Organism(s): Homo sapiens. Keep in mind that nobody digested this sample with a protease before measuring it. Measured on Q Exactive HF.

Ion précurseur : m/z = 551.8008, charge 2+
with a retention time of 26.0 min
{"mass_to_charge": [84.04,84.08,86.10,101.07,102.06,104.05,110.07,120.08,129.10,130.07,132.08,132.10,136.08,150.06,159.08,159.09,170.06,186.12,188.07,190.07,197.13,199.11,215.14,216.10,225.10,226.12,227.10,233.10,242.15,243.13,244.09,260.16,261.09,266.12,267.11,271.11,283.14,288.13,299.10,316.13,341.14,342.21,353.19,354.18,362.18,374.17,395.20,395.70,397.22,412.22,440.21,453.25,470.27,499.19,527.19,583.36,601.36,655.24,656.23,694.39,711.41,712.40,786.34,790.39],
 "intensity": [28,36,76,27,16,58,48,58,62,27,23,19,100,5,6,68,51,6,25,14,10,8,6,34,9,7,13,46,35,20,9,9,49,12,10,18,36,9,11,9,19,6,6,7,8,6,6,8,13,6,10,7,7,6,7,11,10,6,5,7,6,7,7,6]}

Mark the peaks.
84.04: immonium E-18
84.08: immonium K-17
86.10: immonium L/I
101.07: immonium Q
102.06: immonium E
104.05: immonium M
132.10: y1
233.10: a2
242.15: y2-18
243.13: y2-17
260.16: y2
261.09: b2
342.21: int. NKV
374.17: b3
470.27: int. QNKV
601.36: y5
712.40: y6-17

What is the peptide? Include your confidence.
MELQNKVQL (very high, 99%)

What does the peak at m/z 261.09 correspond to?
At m/z 261.09 the ion is b2, which denotes the first 2 residues (ME), charge 1+.